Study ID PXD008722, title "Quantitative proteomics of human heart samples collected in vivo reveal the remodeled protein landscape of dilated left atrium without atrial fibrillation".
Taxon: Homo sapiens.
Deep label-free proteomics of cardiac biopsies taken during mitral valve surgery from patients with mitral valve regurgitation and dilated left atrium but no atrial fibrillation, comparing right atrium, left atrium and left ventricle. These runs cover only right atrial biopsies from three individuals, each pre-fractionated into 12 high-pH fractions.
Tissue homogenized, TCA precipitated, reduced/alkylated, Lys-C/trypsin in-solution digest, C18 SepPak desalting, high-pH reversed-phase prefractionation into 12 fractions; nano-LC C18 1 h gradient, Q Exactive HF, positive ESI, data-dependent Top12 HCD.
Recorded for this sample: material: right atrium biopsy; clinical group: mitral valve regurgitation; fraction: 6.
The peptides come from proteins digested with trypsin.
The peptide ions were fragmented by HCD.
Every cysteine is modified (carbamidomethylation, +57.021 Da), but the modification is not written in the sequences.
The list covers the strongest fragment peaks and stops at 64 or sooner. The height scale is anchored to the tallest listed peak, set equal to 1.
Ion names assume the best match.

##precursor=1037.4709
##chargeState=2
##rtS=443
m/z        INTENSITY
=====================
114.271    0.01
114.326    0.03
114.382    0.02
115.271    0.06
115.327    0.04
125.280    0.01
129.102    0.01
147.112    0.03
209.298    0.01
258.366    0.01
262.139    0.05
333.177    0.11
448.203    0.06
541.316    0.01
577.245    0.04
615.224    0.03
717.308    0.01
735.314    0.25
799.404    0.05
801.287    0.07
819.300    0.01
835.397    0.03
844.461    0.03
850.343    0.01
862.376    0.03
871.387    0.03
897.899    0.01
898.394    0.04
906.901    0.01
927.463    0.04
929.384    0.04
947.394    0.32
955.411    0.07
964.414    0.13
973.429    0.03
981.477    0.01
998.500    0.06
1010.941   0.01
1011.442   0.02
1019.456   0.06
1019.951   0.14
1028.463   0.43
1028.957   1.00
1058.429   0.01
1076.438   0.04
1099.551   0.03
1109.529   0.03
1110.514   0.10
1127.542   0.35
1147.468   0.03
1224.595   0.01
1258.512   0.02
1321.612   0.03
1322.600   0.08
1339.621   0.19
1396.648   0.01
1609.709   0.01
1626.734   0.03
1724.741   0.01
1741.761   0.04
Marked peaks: 147.11 is y1 +K | 262.14 is y2 +D | 333.18 is y3 +A | 448.20 is y4 +D | 577.25 is y5 +E | 735.31 is y7 +GT | 850.34 is y8 +D | 947.39 is y9 +P | 1076.44 is y10 +E | 1147.47 is y11 +A | 541.32 is b4 | 799.40 is b6 +EE | 927.46 is b7 +Q | 998.50 is b8 +A | 1127.54 is b9 +E | 1224.60 is b10 +P | 1339.62 is b11 +D | 1396.65 is b12 +G | 1626.73 is b14 +TE | 1741.76 is b15 +D | 871.39 is b15^2+ | 906.90 is b16^2+ +A | 964.41 is b17^2+ +D | 129.10 is y1-18 | 717.31 is y7-18 | 929.38 is y9-18 | 1058.43 is y10-18 | 1258.51 is y12-17 | 981.48 is b8-17 | 1109.53 is b9-18 | 1110.51 is b9-17 | 1321.61 is b11-18 | 1322.60 is b11-17 | 1609.71 is b14-17 | 1724.74 is b15-17 | 862.38 is b15-18^2+ | 897.90 is b16-18^2+ | 898.39 is b16-17^2+ | 955.41 is b17-18^2+ | 1099.55 is a9 | 1028.46 is prec-18^2+ | 1028.96 is prec-17^2+ | 615.22 is PDGTED internal
Likeliest peptide: QKQREEQAEPDGTEDADK - very strong
Molecular formula: C82H132N26O37
Intensity explained: 87%
Cleavages seen: 13 of 17
Protein's organism: Homo sapiens
Neutral mass: 2072.927 Da
Stretches of unproven order: Q1-R4